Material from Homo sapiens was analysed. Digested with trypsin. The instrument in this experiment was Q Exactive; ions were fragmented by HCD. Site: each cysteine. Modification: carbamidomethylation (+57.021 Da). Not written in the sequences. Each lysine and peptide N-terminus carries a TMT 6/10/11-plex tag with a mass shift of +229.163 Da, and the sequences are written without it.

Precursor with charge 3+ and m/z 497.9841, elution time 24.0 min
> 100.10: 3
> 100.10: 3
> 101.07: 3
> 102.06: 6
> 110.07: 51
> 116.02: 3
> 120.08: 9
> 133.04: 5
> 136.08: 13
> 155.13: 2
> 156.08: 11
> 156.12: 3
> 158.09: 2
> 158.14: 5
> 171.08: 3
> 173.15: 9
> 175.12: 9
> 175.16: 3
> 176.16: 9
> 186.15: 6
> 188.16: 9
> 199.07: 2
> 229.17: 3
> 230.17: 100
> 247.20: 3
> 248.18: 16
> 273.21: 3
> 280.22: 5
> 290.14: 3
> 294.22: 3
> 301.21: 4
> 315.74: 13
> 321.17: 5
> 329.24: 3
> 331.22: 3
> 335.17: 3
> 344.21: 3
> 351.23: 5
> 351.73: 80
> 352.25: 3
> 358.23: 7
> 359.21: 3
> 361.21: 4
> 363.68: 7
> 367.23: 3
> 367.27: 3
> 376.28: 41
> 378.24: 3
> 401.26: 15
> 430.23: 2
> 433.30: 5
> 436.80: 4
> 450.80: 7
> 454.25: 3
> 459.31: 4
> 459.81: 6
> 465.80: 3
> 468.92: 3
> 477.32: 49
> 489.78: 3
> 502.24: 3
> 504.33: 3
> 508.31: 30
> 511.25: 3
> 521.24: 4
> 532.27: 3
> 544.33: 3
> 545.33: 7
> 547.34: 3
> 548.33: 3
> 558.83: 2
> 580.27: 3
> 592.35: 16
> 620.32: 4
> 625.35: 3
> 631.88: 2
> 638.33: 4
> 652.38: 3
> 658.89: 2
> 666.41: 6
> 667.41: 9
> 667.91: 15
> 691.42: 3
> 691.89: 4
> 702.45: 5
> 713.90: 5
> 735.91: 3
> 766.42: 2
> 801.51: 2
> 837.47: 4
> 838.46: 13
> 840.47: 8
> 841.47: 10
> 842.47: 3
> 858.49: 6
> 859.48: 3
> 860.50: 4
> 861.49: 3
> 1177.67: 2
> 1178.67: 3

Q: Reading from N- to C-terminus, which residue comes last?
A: K, lysine.

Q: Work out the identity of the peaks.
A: y1 = 376.28; y2 = 477.32; y3 = 592.35; y4 = 691.42; b1 2+ = 294.22; b2 = 702.45; b2 2+ = 351.73; b3 2+ = 401.26; b4 2+ = 450.80; b5 2+ = 508.31; b6 2+ = 558.83; y2-H2O = 459.31; whole tag = 230.17

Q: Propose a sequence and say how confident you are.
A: KDVVN[Deamidated]TK, 99%

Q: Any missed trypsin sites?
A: The number of missed sites is 1: after K1.

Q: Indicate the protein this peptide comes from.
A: Tetranectin (CLEC3B, P05452), residues 36 to 42.

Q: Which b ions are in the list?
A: b1, b2, b3, b4, b5 and b6.